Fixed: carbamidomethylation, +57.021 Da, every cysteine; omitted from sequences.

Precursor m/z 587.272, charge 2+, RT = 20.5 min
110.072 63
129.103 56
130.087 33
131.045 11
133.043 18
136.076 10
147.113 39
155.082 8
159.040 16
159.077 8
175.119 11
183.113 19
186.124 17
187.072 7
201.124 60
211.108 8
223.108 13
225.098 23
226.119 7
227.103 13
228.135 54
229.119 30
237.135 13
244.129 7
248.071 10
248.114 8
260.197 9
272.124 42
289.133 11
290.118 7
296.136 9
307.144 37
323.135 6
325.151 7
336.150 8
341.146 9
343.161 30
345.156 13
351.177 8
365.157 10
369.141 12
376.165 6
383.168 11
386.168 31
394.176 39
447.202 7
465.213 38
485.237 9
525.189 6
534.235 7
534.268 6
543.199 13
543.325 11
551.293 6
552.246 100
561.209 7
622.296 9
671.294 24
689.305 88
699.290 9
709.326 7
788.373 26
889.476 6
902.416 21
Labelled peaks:
147.113,y1
307.144,y2
394.176,y3
465.213,y4
552.246,y5
689.305,y6
345.156,y6²⁺
788.373,y7
902.416,y8
159.040,b1
272.124,b2
386.168,b3
485.237,b4
622.296,b5
709.326,b6
129.103,y1-H2O
130.087,y1-NH3
289.133,y2-H2O
290.118,y2-NH3
376.165,y3-H2O
447.202,y4-H2O
534.235,y5-H2O
671.294,y6-H2O
336.150,y6-H2O²⁺
369.141,b3-NH3
131.045,a1
244.129,a2
159.077,int(SA)
225.098,int(HS)
228.135,int(LN)
237.135,int(VH)
248.071,int(SC)
296.136,int(HSA)
351.177,int(NVH)
383.168,int(HSAS)
110.072,Imm-H
133.043,Imm-C(cam)
Plausible peptides:
- [+43.0058]-DLNVHSASCK (90%)
Modifications: carbamylation on the N-terminus | Formula: C46H76N16O18S | Matched intensity: 73% | Bond coverage: 9 of 9 | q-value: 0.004 | Neutral mass: 1172.529 Da

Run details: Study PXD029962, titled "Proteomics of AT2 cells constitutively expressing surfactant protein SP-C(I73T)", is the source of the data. Sample origin: Mus musculus. Experimental condition: strain: C57BL/6J; material: isolated lung alveolar type 2 cells; genotype: Sftpc I73T knock-in (I73T/CreERT). Enzyme used for proteolysis: trypsin. Note that the data were acquired on Q Exactive HF with HCD fragmentation.